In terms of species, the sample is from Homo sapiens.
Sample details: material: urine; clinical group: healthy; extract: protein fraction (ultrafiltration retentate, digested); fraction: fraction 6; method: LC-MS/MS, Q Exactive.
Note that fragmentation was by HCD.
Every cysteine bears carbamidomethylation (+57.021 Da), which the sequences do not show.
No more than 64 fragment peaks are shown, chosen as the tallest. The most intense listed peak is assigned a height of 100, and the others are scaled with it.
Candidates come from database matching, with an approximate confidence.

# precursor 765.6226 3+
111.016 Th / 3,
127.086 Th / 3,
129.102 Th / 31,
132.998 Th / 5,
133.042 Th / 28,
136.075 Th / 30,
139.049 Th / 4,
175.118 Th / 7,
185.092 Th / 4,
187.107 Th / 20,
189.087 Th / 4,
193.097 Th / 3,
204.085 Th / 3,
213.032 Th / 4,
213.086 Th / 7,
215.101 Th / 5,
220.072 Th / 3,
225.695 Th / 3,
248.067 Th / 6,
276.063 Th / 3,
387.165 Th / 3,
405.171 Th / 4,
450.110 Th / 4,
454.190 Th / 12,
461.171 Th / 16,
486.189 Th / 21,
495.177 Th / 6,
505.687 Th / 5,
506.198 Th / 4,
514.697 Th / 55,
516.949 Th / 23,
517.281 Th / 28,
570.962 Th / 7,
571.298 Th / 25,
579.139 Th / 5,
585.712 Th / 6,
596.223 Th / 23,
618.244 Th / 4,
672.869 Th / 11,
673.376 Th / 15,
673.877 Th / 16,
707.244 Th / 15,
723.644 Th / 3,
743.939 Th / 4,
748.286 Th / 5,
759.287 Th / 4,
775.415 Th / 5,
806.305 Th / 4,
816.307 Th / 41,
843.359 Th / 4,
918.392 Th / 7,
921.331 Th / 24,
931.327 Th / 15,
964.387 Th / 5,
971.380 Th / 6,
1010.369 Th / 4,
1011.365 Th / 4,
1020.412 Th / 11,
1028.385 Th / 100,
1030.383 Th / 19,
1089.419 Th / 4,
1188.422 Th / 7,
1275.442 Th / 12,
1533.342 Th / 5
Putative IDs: {"[+43.0058]-DVKCDMEVSCPDGYTCCR": "firm, 98%"}
Modified residues: carbamylation on the N-terminus
Molecular formula: C88H139N27O35S5
Mass error: -3.1 ppm
Matched intensity: 57%
Bonds covered: 10 of 17
From protein: Progranulin (GRN, P28799)
Location: 281-298
Residues the ladder does not order: D1-E7
Assignments:
111.016 Th / 3 = ?,
127.086 Th / 3 = ?,
129.102 Th / 31 = ?,
132.998 Th / 5 = ?,
133.042 Th / 28 = imm C(cam),
136.075 Th / 30 = imm Y,
139.049 Th / 4 = ?,
175.118 Th / 7 = y1+,
185.092 Th / 4 = b3-NH3++,
187.107 Th / 20 = internal VS,
189.087 Th / 4 = ?,
193.097 Th / 3 = ?,
204.085 Th / 3 = ?,
213.032 Th / 4 = ?,
213.086 Th / 7 = internal PD,
215.101 Th / 5 = ?,
220.072 Th / 3 = internal SC-CO,
225.695 Th / 3 = ?,
248.067 Th / 6 = internal SC,
276.063 Th / 3 = internal CD,
387.165 Th / 3 = ?,
405.171 Th / 4 = ?,
450.110 Th / 4 = ?,
454.190 Th / 12 = ?,
461.171 Th / 16 = b7++,
486.189 Th / 21 = ?,
495.177 Th / 6 = y3+,
505.687 Th / 5 = y8-H2O++,
506.198 Th / 4 = ?,
514.697 Th / 55 = y8++,
516.949 Th / 23 = ?,
517.281 Th / 28 = ?,
570.962 Th / 7 = ?,
571.298 Th / 25 = ?,
579.139 Th / 5 = ?,
585.712 Th / 6 = y9-H2O++,
596.223 Th / 23 = y4+,
618.244 Th / 4 = ?,
672.869 Th / 11 = ?,
673.376 Th / 15 = ?,
673.877 Th / 16 = ?,
707.244 Th / 15 = ?,
723.644 Th / 3 = ?,
743.939 Th / 4 = ?,
748.286 Th / 5 = ?,
759.287 Th / 4 = y5+,
775.415 Th / 5 = ?,
806.305 Th / 4 = ?,
816.307 Th / 41 = y6+,
843.359 Th / 4 = ?,
918.392 Th / 7 = ?,
921.331 Th / 24 = b7+,
931.327 Th / 15 = y7+,
964.387 Th / 5 = ?,
971.380 Th / 6 = ?,
1010.369 Th / 4 = y8-H2O+,
1011.365 Th / 4 = y8-NH3+,
1020.412 Th / 11 = b8+,
1028.385 Th / 100 = y8+,
1030.383 Th / 19 = ?,
1089.419 Th / 4 = b9-H2O+,
1188.422 Th / 7 = y9+,
1275.442 Th / 12 = y10+,
1533.342 Th / 5 = ?